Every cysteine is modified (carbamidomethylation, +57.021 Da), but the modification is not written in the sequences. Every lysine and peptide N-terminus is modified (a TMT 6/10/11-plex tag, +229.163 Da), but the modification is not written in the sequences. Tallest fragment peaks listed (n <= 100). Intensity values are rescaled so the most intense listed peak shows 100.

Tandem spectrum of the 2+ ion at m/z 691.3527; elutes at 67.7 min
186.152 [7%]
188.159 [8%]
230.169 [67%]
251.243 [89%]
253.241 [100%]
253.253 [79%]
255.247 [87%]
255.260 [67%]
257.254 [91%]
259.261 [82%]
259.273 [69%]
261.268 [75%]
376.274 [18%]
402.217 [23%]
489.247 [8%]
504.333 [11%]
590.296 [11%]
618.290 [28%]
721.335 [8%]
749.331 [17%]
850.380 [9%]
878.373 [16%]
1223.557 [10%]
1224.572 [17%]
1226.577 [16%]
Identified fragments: 376.274 = y1 | 504.333 = y2 | 402.217 = b2 | 489.247 = b3 | 618.290 = b4 | 749.331 = b5 | 878.373 = b6 | 590.296 = a4 | 721.335 = a5 | 850.380 = a6 | 230.169 = whole tag
Possible peptides:
1) GDSEMEQK [90%]
Formula: C51[13C]8H98N12[15N]2O21S | Calculated monoisotopic mass: 1380.6961 Da | Matched intensity: 21% | Backbone bonds with an ion: 6 of 7 | Taxon: Mytilus galloprovincialis | Neutral mass: 1380.691 Da | Order not shown by the fragments: G1-D2

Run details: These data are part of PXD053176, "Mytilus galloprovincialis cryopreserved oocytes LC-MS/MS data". The sample was sourced from Mytilus galloprovincialis. Digestion: trypsin. Instrument | LTQ Orbitrap Elite.